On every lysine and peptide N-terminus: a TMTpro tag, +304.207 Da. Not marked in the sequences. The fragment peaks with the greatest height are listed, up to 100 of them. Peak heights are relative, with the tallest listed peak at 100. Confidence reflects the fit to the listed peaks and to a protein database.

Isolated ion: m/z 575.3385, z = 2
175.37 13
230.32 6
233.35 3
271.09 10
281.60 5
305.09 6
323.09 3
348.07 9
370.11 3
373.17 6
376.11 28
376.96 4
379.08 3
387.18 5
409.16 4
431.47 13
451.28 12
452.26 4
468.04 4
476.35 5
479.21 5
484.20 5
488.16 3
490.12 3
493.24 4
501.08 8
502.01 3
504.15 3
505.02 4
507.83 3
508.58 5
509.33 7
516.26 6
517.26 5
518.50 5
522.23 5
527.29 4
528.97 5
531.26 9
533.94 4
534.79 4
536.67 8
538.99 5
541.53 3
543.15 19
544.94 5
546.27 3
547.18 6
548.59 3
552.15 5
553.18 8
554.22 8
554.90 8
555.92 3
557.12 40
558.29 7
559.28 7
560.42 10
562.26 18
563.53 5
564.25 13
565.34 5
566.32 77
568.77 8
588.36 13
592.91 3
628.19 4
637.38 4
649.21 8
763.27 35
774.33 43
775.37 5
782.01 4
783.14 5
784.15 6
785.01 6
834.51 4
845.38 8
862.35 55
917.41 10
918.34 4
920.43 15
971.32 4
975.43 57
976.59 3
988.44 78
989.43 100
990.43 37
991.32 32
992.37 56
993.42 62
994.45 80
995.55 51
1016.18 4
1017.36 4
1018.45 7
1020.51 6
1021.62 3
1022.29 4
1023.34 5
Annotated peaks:
  387.18 y3
  501.08 y4
  588.36 y5
  774.33 y6
  376.11 b1
  562.26 b2
  649.21 b3
  763.27 b4
  862.35 b5
  975.43 b6
  271.09 y2-NH3
  370.11 y3-NH3
  484.20 y4-NH3
  845.38 b5-NH3
  348.07 a1
  566.32 parent-H2O++
  376.96 b1 M+1
  502.01 y4 M+1
  775.37 y6 M+1
  976.59 b6 M+1
Rank 1: AWSNVLR, 99%
Elemental formula: C46[13C]7H85N13[15N]2O13; Monoisotopic mass: 1148.6627 Da; Mass error: -0.2 ppm; Matched intensity: 30%; Cleavages seen: 6 of 6; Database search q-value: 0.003; Termini: one end was not made by the enzyme; Order taken from the database: none

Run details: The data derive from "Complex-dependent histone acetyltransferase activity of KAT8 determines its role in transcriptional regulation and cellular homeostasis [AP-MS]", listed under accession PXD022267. The sample was taken from Homo sapiens. Conditions of this sample: strain: THP-1; material: cells, anti-FLAG immunoprecipitate; treatment: anti-FLAG pull-down; mixed bait: parental, FLAG-KANSL2, FLAG-KANSL3, FLAG-KAT8. The proteins were cleaved with trypsin. Recorded with CID fragmentation (instrument: Orbitrap Fusion Lumos). MS2 resolution: low (0.5 m/z tolerance).